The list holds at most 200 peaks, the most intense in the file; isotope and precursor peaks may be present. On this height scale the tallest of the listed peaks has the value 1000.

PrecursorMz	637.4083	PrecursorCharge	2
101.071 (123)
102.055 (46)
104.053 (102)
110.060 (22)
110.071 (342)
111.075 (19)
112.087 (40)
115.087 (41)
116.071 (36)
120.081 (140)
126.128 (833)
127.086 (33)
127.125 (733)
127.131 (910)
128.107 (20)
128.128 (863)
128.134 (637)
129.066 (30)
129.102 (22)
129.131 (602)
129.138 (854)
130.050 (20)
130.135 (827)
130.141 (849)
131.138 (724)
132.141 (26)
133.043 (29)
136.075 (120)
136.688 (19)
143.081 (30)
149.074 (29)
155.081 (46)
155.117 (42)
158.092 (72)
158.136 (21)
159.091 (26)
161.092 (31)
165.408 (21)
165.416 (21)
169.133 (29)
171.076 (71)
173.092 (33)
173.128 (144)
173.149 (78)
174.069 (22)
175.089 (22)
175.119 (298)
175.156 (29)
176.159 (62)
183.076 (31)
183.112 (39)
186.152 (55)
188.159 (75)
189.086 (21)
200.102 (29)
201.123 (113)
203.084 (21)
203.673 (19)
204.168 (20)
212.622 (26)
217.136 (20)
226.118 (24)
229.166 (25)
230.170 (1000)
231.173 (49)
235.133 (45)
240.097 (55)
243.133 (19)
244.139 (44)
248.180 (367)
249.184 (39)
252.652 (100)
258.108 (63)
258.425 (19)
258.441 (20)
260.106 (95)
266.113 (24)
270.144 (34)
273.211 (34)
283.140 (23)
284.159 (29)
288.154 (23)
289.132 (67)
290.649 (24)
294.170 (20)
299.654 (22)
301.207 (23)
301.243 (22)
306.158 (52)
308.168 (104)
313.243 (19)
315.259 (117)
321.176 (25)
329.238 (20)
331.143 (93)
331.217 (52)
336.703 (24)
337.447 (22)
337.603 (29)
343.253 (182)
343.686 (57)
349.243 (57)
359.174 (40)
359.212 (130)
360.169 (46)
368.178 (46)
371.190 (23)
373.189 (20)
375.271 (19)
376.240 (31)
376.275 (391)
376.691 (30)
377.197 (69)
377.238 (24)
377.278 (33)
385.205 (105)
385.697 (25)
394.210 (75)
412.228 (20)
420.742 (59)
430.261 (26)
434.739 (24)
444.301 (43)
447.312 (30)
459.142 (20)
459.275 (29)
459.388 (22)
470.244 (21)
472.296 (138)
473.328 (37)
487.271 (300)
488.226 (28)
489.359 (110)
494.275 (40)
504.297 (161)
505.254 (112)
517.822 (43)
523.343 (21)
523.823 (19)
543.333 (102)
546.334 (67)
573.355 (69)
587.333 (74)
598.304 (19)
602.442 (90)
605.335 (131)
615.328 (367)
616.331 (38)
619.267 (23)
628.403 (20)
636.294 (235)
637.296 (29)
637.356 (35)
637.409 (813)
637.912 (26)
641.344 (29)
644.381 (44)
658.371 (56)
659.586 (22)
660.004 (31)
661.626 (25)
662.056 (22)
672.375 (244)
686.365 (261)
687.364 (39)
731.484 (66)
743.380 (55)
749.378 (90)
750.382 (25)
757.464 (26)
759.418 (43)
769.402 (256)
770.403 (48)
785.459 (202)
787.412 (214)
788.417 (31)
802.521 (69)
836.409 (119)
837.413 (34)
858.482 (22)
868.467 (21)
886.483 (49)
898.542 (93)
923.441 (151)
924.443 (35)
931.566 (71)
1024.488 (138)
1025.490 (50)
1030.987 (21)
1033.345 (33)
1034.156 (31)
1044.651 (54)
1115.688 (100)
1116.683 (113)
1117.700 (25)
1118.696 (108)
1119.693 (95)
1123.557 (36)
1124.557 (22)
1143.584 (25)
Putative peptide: [TMT6plex]-LEAELIK[TMT6plex]
Conf.: 98%
Calculated mass: 1272.8059 Da
Error: -3.0 ppm
Matched intensity: 54%
Protein match: Prolyl 3-hydroxylase 2 (P3h2, Q8CG71)
Protein positions: 372-378
Measured neutral mass: 1272.802 Da
Stretches of unproven order: none
Identified fragments:
imm E 102.055
reporter 126.128
reporter 127.125
reporter 127.131
reporter 128.128
reporter 128.134
reporter 129.131
reporter 129.138
reporter 130.135
reporter 130.141
reporter 131.138
reporter M+1 132.141
cleaved tag 230.170
cleaved tag M+1 231.173
a1 315.259
b1 343.253
y1 376.275
a2 444.301
b2 472.296
y2 489.359
b3 543.333
y3 602.442
precursor-18^2 628.403
precursor^2 637.409
precursor^2 M+1 637.912
a4 644.381
b4 672.375
y4 731.484
a5 757.464
b5 785.459
y5 802.521
b6 898.542
y6 931.566

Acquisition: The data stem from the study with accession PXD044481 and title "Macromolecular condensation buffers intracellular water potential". The origin of the sample is Mus musculus. The sample: material: primary lung fibroblasts; tmt channels: control, hypoosmotic, hyperosmotic, low temperature, high temperature (duplicates) mixed in one run. Protein cleavage by trypsin. Instrument = Q Exactive; fragmentation = HCD.